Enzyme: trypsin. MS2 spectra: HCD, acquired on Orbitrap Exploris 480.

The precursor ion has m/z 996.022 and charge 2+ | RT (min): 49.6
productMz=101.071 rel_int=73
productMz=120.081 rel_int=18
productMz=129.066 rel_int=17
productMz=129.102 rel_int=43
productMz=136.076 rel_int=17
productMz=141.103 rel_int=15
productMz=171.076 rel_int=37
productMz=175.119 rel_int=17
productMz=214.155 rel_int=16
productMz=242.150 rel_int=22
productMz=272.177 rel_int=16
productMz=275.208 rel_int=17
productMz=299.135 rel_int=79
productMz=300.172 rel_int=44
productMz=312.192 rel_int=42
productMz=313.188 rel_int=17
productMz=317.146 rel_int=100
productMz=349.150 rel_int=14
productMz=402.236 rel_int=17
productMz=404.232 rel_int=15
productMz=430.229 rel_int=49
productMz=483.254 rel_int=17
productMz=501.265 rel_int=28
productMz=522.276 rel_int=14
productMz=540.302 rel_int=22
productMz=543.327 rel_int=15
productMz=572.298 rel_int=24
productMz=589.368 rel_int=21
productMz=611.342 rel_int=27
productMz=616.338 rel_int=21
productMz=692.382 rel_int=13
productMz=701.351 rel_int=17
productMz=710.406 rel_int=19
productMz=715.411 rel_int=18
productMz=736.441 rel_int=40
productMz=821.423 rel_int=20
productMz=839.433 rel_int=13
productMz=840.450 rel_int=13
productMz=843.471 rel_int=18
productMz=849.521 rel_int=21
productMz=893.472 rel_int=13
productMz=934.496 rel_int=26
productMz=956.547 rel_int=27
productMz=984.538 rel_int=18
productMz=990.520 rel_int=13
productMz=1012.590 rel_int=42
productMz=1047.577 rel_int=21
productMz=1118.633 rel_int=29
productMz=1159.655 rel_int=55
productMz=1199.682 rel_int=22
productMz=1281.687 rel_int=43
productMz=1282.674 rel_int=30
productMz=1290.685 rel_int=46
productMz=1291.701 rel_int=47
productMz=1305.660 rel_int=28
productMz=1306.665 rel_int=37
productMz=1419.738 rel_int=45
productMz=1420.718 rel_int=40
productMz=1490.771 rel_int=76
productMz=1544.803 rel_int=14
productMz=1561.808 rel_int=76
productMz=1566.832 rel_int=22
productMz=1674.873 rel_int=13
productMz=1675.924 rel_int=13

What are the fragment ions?
275.208 y2 +KK, 589.368 y5 +SNI, 736.441 y6 +F, 849.521 y7 +I, 1012.590 y8 +Y, 1159.655 y9 +F, 1290.685 y10 +M, 1419.738 y11 +E, 1490.771 y12 +A, 1561.808 y13 +A, 317.146 b3 +STQ, 430.229 b4 +I, 501.265 b5 +A, 572.298 b6 +A, 701.351 b7 +E, 129.102 y1-H2O, 1544.803 y13-NH3, 893.472 y15-NH3++, 171.076 b2-H2O, 299.135 b3-H2O, 483.254 b5-H2O, 402.236 a4, 214.155 int(QI-CO), 242.150 int(QI), 313.188 int(QIA), 349.150 int(FSN), 101.071 Imm-Q, 120.081 Imm-F, 136.076 Imm-Y

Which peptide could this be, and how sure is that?
  STQIAAEMFYIFSNIKK (prob. 99%)
Further peaks fit a co-eluting peptide: TPIIDAVYAILYDGKNPK, charge 2, m/z 996.05; its peaks: 312.192 b3, 540.302 b5, 543.327 y5, 611.342 b6, 710.406 b7, 934.496 y8, 1281.687 y11